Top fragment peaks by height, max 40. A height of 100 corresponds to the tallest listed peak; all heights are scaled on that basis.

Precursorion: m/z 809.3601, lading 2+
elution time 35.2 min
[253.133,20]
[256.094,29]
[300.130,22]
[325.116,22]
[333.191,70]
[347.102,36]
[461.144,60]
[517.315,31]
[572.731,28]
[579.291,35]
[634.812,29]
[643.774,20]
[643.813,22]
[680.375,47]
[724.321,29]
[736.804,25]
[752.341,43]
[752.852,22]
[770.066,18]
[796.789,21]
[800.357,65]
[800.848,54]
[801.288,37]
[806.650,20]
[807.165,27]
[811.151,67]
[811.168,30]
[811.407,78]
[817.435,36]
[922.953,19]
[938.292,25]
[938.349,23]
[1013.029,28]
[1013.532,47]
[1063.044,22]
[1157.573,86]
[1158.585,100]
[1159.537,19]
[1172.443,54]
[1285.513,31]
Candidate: GGGC(+57.02)EPDQHYALWK
Assignment confidence: high, 99%
Next best: none
Chemical formula: C71H100N20O22S | Precursor error: +0.9 ppm | Intensity explained: 57% | Bond coverage: 8 of 13 | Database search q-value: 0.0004
Assigned peaks: {"y2": 333.191, "y4": 517.315, "y5": 680.375, "y6": 817.435, "y9": 1157.573, "y9++": 579.291, "y10++": 643.813, "y12++": 752.341, "b5": 461.144, "b8": 801.288, "b9": 938.349, "b11": 1172.443, "b12": 1285.513, "y10-H2O++": 634.812, "prec-H2O++": 800.357, "prec-NH3++": 800.848, "GC(+57.02)E internal": 347.102, "y9 isotope": 1158.585}

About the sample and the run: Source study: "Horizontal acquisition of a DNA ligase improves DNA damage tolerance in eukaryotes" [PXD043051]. The sample comes from Adineta vaga. Conditions of this sample: material: whole animal soluble protein extract. Proteolysis was carried out with trypsin. These spectra were measured on timsTOF Pro.